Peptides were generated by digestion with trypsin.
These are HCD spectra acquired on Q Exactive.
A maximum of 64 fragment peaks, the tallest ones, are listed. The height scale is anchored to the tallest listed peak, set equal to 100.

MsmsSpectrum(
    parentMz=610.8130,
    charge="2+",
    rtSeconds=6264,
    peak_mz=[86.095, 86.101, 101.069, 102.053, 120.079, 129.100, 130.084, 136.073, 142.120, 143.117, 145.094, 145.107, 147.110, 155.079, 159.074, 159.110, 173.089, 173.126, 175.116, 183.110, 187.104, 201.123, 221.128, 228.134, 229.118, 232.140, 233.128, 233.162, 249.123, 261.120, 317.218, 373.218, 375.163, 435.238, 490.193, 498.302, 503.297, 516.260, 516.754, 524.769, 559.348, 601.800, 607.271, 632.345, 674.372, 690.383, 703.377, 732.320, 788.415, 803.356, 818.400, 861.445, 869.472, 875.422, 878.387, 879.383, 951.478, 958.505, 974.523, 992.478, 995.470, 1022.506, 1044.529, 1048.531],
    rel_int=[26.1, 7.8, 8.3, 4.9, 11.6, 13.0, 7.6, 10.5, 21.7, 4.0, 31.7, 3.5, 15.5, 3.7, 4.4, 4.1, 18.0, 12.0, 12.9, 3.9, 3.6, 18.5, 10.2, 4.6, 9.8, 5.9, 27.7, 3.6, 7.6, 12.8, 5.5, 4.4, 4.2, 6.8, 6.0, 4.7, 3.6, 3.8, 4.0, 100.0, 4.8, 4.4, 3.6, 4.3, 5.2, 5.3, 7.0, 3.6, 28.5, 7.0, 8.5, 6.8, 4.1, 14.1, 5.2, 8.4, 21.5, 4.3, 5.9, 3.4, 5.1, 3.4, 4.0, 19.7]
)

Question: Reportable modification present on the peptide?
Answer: No, none to report.

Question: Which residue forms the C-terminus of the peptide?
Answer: K, lysine.

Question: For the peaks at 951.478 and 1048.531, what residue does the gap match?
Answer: The residue mass of proline (P) is 97.053, which matches the gap of 97.053.

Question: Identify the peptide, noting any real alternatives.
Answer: TAPYNDLEAVK (almost certain)

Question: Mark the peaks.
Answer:
147.110: y1
317.218: y3
559.348: y5
674.372: y6
788.415: y7
951.478: y8
1048.531: y9
524.769: y9++
173.089: b2
130.084: y1-NH3
516.260: y9-NH3++
155.079: b2-H2O
145.094: a2
601.800: precursor-H2O++
201.123: int DL-CO
229.118: int DL
490.193: int PYND
732.320: int PYNDLE
86.095: imm(L/I)
136.073: imm(Y)

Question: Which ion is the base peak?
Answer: That peak, m/z 524.769, is y9++: the last 9 residues (PYNDLEAVK), charge 2+.

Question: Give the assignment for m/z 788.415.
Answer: The m/z 788.415 peak is y7, meaning the last 7 residues (NDLEAVK), charge 1+.